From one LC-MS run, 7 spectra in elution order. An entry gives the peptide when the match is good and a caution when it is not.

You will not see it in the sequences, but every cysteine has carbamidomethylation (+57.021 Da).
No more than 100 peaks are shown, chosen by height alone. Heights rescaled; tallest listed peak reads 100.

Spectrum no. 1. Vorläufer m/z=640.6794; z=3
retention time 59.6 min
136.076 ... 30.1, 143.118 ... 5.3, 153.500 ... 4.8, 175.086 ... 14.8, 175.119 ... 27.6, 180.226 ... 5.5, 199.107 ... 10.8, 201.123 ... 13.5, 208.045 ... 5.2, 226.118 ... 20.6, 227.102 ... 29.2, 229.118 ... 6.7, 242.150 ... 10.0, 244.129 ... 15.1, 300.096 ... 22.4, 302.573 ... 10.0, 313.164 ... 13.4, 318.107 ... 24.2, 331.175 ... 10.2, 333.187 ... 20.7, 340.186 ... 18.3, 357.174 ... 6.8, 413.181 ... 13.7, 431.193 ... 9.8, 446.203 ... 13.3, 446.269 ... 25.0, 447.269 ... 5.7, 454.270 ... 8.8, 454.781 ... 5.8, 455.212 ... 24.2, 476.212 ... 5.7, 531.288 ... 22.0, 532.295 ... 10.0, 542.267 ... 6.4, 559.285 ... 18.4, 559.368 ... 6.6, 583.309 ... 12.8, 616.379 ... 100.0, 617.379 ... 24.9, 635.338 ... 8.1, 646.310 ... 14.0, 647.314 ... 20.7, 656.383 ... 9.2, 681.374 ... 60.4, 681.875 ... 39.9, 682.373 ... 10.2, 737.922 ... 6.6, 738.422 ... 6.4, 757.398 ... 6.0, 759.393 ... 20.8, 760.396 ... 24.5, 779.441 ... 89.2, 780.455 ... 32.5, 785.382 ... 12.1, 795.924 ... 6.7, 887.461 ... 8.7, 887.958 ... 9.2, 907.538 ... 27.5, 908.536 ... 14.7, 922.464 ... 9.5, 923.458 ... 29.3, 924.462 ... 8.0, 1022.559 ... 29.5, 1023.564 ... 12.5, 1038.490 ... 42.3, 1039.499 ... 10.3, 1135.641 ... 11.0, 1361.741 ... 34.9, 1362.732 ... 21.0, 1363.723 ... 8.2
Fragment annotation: 175.119 y(1) +R, 333.187 y(3) +SA, 446.269 y(4) +I, 616.379 y(6) +GI, 779.441 y(7) +Y, 907.538 y(8) +K, 454.270 y(8)++, 1022.559 y(9) +D, 1135.641 y(10) +L, 1361.741 y(12) +PE, 681.374 y(12)++, 737.922 y(13)++ +I, 331.175 b(2) +KW[Oxidation], 446.203 b(3) +D, 559.285 b(4) +I, 785.382 b(6) +PE, 887.461 y(15)-H2O++, 313.164 b(2)-H2O, 542.267 b(4)-NH3, 531.288 a(4), 199.107 int. PE-CO, 201.123 int. IS, 227.102 int. PE, 229.118 int. DI, 244.129 int. DK, 318.107 int. W[Oxidation]D, 340.186 int. IPE, 431.193 int. W[Oxidation]DI, 455.212 int. DIPE, 583.309 int. PELDK, 136.076 imm Y, 447.269 y(4) M+1, 532.295 a(4) M+1, 617.379 y(6) M+1, 681.875 y(12)++ M+1, 682.373 y(12)++ M+2, 738.422 y(13)++ M+1, 887.958 y(15)-H2O++ M+1, 908.536 y(8) M+1, 1023.564 y(9) M+1
First choice: KW[Oxidation]DIPELDKYGIISAR
Est. probability: 65%
Alternatives: none found

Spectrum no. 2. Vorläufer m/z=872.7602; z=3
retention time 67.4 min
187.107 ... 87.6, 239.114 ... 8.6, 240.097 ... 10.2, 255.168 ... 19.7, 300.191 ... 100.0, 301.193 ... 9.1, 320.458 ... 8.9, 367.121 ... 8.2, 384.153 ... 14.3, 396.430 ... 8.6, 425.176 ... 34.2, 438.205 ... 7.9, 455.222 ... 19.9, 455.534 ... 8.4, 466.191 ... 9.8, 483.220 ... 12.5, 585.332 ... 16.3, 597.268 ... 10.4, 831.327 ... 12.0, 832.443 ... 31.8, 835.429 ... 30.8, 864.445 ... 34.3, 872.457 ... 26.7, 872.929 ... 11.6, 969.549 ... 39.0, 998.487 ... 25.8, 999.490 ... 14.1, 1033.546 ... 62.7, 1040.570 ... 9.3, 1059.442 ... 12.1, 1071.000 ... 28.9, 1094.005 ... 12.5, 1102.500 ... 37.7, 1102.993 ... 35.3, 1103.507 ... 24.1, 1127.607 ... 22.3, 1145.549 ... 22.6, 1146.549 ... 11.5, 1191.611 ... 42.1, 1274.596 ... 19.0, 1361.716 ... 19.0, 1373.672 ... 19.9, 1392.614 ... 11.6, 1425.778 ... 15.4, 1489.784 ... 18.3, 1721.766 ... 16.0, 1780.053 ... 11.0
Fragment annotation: 585.332 y(5), 835.429 y(7) +SY, 998.487 y(8) +Y, 1145.549 y(9) +F, 1274.596 y(10) +E, 1373.672 y(11) +V, 187.107 b(2) +SV, 300.191 b(3) +L, 301.193 b(3) M+1, 999.490 y(8) M+1, 1146.549 y(9) M+1
First choice: SVLLPGDN[Deamidated]INSMVEFYSYTSHIK at M+1
Est. probability: 45%
Alternatives: SVLLPGDNIN[Deamidated]SMVEFYSYTSHIK at M+1 40%
Species: Aspergillus brasiliensis

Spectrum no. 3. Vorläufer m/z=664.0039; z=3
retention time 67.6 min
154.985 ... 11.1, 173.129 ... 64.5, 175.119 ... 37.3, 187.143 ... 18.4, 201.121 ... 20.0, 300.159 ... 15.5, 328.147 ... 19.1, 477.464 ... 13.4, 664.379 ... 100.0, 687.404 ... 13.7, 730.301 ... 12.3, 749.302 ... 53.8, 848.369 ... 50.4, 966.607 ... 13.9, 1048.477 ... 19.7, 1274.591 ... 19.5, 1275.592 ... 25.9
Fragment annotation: nothing assigned
First choice: no confident match

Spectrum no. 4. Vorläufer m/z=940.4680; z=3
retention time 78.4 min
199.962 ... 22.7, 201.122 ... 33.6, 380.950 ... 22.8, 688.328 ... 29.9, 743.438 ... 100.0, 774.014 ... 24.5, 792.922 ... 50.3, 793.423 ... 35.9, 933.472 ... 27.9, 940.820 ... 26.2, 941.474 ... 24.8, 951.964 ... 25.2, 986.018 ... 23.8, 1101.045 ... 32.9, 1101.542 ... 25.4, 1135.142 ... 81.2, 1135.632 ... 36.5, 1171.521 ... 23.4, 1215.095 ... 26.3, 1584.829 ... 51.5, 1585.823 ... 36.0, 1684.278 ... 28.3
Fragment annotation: 933.472 y(7), 1584.829 y(13), 792.922 y(13)++, 1101.045 y(19)++, 1215.095 y(21)++ +EV, 793.423 y(13)++ M+1, 1101.542 y(19)++ M+1, 1585.823 y(13) M+1
First choice: NQM[Oxidation]EVSLVDSDPEIAQIMEKEIQR at M+1
Est. probability: 55%
Alternatives: none found

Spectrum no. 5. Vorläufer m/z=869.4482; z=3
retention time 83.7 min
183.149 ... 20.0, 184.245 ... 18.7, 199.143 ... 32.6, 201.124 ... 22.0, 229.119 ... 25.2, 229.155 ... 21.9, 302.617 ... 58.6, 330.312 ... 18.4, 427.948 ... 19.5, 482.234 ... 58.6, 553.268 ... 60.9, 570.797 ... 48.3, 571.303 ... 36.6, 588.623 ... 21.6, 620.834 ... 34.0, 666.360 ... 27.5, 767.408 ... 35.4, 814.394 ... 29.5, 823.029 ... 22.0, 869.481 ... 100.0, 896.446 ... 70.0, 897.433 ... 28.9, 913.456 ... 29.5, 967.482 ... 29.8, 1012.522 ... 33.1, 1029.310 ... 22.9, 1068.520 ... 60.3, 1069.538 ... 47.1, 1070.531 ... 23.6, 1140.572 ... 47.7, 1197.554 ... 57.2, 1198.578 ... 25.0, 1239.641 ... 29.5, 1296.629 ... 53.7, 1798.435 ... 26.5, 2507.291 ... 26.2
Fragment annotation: nothing assigned
First choice: unknown

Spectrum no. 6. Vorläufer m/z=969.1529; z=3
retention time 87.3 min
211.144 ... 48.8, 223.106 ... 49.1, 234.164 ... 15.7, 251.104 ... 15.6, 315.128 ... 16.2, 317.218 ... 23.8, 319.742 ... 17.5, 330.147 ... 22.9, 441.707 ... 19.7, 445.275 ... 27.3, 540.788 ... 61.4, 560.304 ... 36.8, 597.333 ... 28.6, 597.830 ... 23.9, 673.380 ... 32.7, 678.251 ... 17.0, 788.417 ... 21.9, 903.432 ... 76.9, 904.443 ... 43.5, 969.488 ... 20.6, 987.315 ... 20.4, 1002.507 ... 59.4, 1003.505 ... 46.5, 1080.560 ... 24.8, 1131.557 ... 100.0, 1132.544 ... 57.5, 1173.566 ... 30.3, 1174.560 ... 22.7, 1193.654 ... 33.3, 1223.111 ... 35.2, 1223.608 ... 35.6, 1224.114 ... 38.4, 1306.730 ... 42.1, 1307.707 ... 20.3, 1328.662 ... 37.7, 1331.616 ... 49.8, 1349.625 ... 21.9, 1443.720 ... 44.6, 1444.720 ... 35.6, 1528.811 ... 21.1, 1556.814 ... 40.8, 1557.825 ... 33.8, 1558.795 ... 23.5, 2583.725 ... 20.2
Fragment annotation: 317.218 y(3) +AVK, 445.275 y(4) +Q, 673.380 y(6) +LD, 788.417 y(7) +D, 903.432 y(8) +D, 1002.507 y(9) +V, 1131.557 y(10) +E, 1349.625 y(11) +W[Dioxidation], 1223.111 y(20)++, 251.104 b(2) +YS, 560.304 b(5) +PIV, 1443.720 b(12), 1556.814 b(13) +L, 1173.566 b(19)++, 1331.616 y(11)-H2O, 330.147 b(3)-H2O, 223.106 a(2), 211.144 int. PI, 315.128 int. DQA, 904.443 y(8) M+1, 1003.505 y(9) M+1, 1223.608 y(20)++ M+1, 1224.114 y(20)++ M+2, 1444.720 b(12) M+1, 1557.825 b(13) M+1
First choice: YSPIVQELRDELLW[Dioxidation]EVDDLDQAVK
Est. probability: 90%
Alternatives: none found
Formula: C129H201N31O45 | Matched intensity: 65% | Species: Aspergillus brasiliensis

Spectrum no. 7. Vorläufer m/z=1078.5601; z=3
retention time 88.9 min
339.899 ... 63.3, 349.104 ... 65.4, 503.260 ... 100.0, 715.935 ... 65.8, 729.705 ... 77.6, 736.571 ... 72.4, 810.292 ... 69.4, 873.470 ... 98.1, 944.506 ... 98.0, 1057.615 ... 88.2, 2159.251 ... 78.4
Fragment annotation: 503.260 y(5), 873.470 y(9), 944.506 y(10) +A, 1057.615 y(11) +I
First choice: M[Oxidation]LVDLSAAQDVEAGDGTTSVVVIAGSLLGAAER at M+2
Est. probability: 60%
Alternatives: none found

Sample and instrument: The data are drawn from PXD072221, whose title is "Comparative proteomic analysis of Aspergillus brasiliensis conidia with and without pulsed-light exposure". Sample from Aspergillus brasiliensis CBS 101740. For digestion, trypsin was used. Source instrument: Q Exactive HF.